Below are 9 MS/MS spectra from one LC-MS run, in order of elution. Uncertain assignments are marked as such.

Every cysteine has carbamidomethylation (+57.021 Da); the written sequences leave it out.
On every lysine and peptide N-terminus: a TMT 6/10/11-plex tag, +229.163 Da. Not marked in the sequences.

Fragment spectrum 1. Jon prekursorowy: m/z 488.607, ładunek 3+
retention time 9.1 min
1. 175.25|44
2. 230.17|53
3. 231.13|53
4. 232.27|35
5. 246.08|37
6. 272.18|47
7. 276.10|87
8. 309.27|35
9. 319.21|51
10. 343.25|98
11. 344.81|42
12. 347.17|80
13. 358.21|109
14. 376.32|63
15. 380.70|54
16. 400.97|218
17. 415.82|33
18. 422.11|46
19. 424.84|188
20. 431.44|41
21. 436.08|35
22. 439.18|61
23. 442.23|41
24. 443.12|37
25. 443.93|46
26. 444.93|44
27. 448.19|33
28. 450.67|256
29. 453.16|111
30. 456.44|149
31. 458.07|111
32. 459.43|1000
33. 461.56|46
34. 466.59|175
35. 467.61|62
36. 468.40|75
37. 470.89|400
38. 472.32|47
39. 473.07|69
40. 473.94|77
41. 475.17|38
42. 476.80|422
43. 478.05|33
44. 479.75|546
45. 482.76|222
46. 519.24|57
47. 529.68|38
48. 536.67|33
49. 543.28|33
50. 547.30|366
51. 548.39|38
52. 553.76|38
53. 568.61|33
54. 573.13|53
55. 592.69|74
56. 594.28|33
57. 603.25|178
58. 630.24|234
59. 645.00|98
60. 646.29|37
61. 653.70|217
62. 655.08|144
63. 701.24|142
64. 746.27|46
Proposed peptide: none found

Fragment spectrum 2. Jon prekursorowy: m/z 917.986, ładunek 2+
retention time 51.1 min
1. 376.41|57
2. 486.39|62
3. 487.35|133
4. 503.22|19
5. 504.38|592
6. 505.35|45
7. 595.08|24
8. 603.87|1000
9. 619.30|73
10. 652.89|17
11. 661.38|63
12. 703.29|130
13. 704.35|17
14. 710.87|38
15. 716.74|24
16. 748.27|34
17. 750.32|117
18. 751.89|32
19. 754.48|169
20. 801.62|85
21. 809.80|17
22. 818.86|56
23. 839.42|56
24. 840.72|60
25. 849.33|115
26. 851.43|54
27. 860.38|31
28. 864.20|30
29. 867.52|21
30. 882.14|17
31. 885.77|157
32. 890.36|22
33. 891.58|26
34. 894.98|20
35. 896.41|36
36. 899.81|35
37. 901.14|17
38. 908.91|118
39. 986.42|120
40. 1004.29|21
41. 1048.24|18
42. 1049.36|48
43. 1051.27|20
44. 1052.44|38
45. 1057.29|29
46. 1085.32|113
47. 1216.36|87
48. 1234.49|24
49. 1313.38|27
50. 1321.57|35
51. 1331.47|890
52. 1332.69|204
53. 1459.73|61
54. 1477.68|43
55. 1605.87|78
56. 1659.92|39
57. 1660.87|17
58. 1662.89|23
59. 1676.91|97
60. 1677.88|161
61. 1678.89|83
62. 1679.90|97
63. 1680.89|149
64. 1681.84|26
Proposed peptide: none found

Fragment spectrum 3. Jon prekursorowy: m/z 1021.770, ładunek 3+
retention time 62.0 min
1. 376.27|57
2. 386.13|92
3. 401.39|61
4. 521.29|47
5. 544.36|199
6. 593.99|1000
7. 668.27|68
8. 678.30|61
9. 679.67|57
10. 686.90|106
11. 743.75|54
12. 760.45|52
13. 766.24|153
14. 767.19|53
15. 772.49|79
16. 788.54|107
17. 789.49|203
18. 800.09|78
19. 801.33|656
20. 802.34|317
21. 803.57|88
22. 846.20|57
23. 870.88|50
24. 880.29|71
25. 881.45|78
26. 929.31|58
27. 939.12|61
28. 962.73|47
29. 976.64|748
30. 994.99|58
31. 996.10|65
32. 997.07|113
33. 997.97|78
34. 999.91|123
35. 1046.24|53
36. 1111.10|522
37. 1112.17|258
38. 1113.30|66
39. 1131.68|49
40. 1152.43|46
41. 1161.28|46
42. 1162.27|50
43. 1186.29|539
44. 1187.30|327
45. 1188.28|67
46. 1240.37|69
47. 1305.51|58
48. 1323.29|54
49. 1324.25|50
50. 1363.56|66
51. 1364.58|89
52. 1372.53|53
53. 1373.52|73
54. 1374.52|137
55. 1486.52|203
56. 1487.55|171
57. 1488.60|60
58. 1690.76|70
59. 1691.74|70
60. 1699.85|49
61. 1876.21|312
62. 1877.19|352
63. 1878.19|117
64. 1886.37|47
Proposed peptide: unassigned

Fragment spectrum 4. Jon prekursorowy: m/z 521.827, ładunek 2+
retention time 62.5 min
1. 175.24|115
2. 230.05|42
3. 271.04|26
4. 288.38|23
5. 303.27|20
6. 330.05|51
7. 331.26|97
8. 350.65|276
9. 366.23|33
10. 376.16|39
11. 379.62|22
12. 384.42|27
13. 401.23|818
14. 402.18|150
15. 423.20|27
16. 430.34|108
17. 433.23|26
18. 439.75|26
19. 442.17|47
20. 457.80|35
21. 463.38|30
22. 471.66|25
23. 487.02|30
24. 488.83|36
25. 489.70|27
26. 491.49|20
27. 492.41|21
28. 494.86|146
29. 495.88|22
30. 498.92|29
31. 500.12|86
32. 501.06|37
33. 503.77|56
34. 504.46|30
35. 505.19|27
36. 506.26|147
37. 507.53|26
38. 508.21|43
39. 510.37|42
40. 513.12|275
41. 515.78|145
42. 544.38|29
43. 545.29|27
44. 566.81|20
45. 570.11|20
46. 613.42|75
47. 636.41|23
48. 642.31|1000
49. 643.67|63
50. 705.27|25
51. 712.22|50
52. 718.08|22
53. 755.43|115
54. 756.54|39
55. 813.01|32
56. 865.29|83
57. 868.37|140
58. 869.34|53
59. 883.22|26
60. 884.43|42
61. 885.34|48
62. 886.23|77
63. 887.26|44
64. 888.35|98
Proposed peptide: TVLVPER
Confidence: 60%
Marked peaks:
1. 175.24|115 [y1]
2. 230.05|42 [unknown]
3. 271.04|26 [unknown]
4. 288.38|23 [unknown]
5. 303.27|20 [a1]
6. 330.05|51 [unknown]
7. 331.26|97 [b1]
8. 350.65|276 [unknown]
9. 366.23|33 [unknown]
10. 376.16|39 [unknown]
11. 379.62|22 [unknown]
12. 384.42|27 [unknown]
13. 401.23|818 [y3]
14. 402.18|150 [unknown]
15. 423.20|27 [unknown]
16. 430.34|108 [b2]
17. 433.23|26 [unknown]
18. 439.75|26 [unknown]
19. 442.17|47 [unknown]
20. 457.80|35 [unknown]
21. 463.38|30 [unknown]
22. 471.66|25 [unknown]
23. 487.02|30 [unknown]
24. 488.83|36 [unknown]
25. 489.70|27 [unknown]
26. 491.49|20 [unknown]
27. 492.41|21 [unknown]
28. 494.86|146 [unknown]
29. 495.88|22 [unknown]
30. 498.92|29 [unknown]
31. 500.12|86 [y4]
32. 501.06|37 [y4 M+1]
33. 503.77|56 [unknown]
34. 504.46|30 [unknown]
35. 505.19|27 [unknown]
36. 506.26|147 [unknown]
37. 507.53|26 [unknown]
38. 508.21|43 [unknown]
39. 510.37|42 [unknown]
40. 513.12|275 [prec-H2O^2]
41. 515.78|145 [unknown]
42. 544.38|29 [unknown]
43. 545.29|27 [unknown]
44. 566.81|20 [unknown]
45. 570.11|20 [unknown]
46. 613.42|75 [y5]
47. 636.41|23 [unknown]
48. 642.31|1000 [b4]
49. 643.67|63 [unknown]
50. 705.27|25 [unknown]
51. 712.22|50 [unknown]
52. 718.08|22 [unknown]
53. 755.43|115 [unknown]
54. 756.54|39 [unknown]
55. 813.01|32 [unknown]
56. 865.29|83 [unknown]
57. 868.37|140 [b6]
58. 869.34|53 [b6 M+1]
59. 883.22|26 [unknown]
60. 884.43|42 [unknown]
61. 885.34|48 [unknown]
62. 886.23|77 [unknown]
63. 887.26|44 [unknown]
64. 888.35|98 [unknown]

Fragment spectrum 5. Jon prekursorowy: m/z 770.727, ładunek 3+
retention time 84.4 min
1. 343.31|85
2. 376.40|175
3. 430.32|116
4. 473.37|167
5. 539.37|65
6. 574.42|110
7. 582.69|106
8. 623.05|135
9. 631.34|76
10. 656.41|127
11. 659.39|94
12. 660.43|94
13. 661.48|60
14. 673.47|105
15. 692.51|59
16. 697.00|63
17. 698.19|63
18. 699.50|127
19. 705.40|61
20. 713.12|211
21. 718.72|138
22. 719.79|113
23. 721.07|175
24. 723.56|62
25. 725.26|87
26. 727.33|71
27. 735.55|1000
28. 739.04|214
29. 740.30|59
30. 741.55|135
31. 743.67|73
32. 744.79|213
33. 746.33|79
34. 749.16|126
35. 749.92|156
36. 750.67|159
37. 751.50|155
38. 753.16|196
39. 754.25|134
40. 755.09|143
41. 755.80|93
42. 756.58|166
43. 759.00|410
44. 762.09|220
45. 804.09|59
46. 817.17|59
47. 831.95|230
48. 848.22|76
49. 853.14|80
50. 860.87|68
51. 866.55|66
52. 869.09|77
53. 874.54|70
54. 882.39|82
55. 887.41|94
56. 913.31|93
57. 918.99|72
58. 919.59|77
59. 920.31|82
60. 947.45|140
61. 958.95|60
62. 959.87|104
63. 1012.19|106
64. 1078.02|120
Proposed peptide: unassigned

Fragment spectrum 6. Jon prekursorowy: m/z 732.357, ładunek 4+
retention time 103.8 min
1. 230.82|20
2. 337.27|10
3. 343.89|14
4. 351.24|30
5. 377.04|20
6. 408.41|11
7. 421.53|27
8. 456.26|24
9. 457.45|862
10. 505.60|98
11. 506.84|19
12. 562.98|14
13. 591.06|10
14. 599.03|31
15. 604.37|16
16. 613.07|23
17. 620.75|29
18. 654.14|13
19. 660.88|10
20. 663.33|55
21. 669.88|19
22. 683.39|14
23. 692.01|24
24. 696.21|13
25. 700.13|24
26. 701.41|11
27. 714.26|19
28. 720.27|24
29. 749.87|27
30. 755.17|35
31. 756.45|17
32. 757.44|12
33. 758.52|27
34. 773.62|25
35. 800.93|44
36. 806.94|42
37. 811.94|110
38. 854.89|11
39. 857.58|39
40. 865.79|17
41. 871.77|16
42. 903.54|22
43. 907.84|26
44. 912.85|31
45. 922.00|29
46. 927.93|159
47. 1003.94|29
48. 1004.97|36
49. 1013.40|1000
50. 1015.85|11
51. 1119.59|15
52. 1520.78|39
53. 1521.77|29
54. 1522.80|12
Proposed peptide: none found

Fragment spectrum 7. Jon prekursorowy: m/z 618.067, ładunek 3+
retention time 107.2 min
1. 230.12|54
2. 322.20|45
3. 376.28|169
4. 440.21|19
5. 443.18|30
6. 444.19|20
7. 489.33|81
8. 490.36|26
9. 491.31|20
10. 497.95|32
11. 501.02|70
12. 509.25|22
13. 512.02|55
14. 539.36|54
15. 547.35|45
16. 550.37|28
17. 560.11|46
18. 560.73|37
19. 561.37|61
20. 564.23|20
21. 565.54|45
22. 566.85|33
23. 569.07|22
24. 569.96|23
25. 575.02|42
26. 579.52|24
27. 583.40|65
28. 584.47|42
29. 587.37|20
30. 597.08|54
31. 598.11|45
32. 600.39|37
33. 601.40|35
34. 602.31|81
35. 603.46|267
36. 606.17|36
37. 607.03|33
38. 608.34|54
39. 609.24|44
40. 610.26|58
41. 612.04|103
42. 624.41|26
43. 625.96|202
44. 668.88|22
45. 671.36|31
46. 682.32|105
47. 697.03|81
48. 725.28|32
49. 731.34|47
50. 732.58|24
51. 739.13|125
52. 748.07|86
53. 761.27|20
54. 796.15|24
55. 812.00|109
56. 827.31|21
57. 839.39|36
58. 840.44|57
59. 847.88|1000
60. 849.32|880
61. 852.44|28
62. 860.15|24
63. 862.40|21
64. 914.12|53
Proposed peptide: QELPVRLANILK
Confidence: 70%
Marked peaks:
1. 230.12|54 [unknown]
2. 322.20|45 [unknown]
3. 376.28|169 [y1]
4. 440.21|19 [unknown]
5. 443.18|30 [unknown]
6. 444.19|20 [unknown]
7. 489.33|81 [y2]
8. 490.36|26 [y2 M+1]
9. 491.31|20 [unknown]
10. 497.95|32 [unknown]
11. 501.02|70 [unknown]
12. 509.25|22 [unknown]
13. 512.02|55 [unknown]
14. 539.36|54 [unknown]
15. 547.35|45 [unknown]
16. 550.37|28 [unknown]
17. 560.11|46 [unknown]
18. 560.73|37 [unknown]
19. 561.37|61 [unknown]
20. 564.23|20 [unknown]
21. 565.54|45 [unknown]
22. 566.85|33 [unknown]
23. 569.07|22 [unknown]
24. 569.96|23 [unknown]
25. 575.02|42 [unknown]
26. 579.52|24 [unknown]
27. 583.40|65 [unknown]
28. 584.47|42 [unknown]
29. 587.37|20 [unknown]
30. 597.08|54 [unknown]
31. 598.11|45 [unknown]
32. 600.39|37 [b3]
33. 601.40|35 [unknown]
34. 602.31|81 [y3]
35. 603.46|267 [unknown]
36. 606.17|36 [unknown]
37. 607.03|33 [unknown]
38. 608.34|54 [unknown]
39. 609.24|44 [unknown]
40. 610.26|58 [unknown]
41. 612.04|103 [prec-H2O^3]
42. 624.41|26 [unknown]
43. 625.96|202 [b9^2]
44. 668.88|22 [unknown]
45. 671.36|31 [unknown]
46. 682.32|105 [b10^2]
47. 697.03|81 [unknown]
48. 725.28|32 [unknown]
49. 731.34|47 [unknown]
50. 732.58|24 [unknown]
51. 739.13|125 [b11^2 or y11-H2O^2]
52. 748.07|86 [y11^2]
53. 761.27|20 [unknown]
54. 796.15|24 [unknown]
55. 812.00|109 [unknown]
56. 827.31|21 [unknown]
57. 839.39|36 [unknown]
58. 840.44|57 [unknown]
59. 847.88|1000 [unknown]
60. 849.32|880 [unknown]
61. 852.44|28 [unknown]
62. 860.15|24 [unknown]
63. 862.40|21 [unknown]
64. 914.12|53 [unknown]

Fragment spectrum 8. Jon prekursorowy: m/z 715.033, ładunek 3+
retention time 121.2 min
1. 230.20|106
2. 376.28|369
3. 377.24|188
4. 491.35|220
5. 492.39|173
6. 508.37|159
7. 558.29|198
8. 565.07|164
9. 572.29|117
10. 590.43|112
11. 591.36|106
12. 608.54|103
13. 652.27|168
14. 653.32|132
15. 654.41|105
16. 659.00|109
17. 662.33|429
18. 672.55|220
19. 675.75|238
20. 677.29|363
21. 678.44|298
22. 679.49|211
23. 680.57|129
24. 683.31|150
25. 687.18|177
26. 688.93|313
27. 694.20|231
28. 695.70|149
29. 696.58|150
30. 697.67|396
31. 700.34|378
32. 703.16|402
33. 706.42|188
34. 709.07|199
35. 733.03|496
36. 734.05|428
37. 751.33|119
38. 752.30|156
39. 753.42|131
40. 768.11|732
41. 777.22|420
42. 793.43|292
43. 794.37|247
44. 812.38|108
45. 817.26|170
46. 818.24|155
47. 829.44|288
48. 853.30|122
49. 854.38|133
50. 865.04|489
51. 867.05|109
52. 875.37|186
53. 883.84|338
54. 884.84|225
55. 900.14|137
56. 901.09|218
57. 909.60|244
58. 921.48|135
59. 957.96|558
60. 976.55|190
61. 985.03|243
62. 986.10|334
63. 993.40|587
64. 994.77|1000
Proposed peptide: not identified

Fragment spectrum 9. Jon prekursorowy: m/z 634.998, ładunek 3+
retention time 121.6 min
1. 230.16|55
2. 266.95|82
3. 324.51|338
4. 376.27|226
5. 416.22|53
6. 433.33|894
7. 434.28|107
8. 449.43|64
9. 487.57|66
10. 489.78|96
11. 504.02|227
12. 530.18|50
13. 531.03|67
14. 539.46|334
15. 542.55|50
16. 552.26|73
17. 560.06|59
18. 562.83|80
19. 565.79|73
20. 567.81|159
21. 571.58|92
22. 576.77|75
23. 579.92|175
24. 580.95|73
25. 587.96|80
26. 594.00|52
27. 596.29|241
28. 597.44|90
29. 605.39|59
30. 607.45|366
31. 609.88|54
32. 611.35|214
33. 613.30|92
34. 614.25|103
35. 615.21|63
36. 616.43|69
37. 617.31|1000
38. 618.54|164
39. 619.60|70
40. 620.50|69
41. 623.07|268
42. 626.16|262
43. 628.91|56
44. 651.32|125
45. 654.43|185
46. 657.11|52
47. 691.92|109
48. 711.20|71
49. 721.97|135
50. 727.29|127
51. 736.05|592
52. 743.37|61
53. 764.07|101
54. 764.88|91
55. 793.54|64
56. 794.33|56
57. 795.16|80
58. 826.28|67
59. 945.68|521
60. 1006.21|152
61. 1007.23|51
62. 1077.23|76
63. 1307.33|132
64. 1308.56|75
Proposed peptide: unidentified

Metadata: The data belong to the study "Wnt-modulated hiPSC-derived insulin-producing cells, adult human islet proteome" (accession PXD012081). Organism of origin: Homo sapiens. Sample conditions: run type: fraction series; material: hiPSC-derived pancreatic endocrine cells and adult pancreatic islets (mixed in TMT pool); extract: basic pH reversed-phase peptide fraction. Digestion protease: trypsin. Instrument = Orbitrap Fusion; fragmentation = CID. The fragment scans are low resolution (about ±0.5 m/z).